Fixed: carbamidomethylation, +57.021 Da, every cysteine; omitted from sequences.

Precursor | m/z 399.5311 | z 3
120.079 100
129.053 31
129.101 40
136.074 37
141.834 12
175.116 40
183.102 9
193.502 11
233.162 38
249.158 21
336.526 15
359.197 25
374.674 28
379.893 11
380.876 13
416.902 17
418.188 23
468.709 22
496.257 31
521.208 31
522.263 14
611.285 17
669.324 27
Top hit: FITSHDHPSR
Confidence in the match: 99%
Modifications: none
Formula: C52H77N17O16
Calculated monoisotopic mass: 1195.5734 Da
Matched intensity: 53%
Backbone bonds with an ion: 7 of 9
Precursor neutral mass: 1195.571 Da
Residues the ladder does not order: F1-I2, P8-S9
Explained peaks:
120.079,imm. F
175.116,y1
233.162,a2
359.197,y3
374.674,y6(2+)
418.188,y7(2+)
468.709,y8(2+)
496.257,y4
611.285,y5

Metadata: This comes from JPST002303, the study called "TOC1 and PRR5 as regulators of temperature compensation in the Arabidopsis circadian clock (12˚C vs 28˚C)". organism=Arabidopsis thaliana. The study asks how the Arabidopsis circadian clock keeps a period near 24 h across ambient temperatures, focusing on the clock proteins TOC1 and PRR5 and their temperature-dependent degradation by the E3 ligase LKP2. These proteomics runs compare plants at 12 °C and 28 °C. Cleavage enzyme: trypsin. Spectra were recorded on Orbitrap Exploris 480 using HCD fragmentation.